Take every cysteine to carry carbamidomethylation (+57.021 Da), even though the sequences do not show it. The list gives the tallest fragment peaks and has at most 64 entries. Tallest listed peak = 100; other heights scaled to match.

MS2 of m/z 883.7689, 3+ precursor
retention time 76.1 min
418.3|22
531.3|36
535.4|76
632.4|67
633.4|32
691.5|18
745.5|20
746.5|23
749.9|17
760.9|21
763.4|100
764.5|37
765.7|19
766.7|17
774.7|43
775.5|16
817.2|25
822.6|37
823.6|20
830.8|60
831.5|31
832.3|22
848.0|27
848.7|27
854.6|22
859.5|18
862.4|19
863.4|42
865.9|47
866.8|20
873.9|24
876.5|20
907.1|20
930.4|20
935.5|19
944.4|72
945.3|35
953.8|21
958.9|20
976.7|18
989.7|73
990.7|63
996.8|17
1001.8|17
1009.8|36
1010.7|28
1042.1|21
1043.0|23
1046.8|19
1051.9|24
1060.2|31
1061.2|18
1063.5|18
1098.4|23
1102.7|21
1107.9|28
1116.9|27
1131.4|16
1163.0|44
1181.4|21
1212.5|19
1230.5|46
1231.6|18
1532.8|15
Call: YYENQQSDLDKYIILMTLQDR, probability 90%
Modified residues: none; Mass error: +2.1 ppm; Bond coverage: 8 of 20; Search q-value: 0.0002; Source protein: NADP-dependent malic enzyme, mitochondrial (Me3, Q8BMF3); Location: 96-116; Measured neutral mass: 2648.285 Da; Residues whose order the peaks leave open: Y1-Q5, Q6-Y12, Q19-R21
What each peak is:
418.3 y3
531.3 y4
632.4 y5
763.4 y6
876.5 y7
989.7 y8
1102.7 y9
976.7 y16(2+)
774.7 b12(2+)
830.8 b13(2+)
944.4 b15(2+)
1009.8 b16(2+)
1060.2 b17(2+)
1116.9 b18(2+)
745.5 y6-18
859.5 y7-17
1107.9 b18-18(2+)
764.5 y6 iso1

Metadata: The sample was obtained from Mus musculus. Conditions of this sample: run type: fraction series; material: brain; extract: whole proteome, in-gel tryptic digest; fraction: 7. Protease used: trypsin. Precursors were fragmented using CID; instrument: LTQ Orbitrap. Fragment m/z values are accurate only to about 0.5.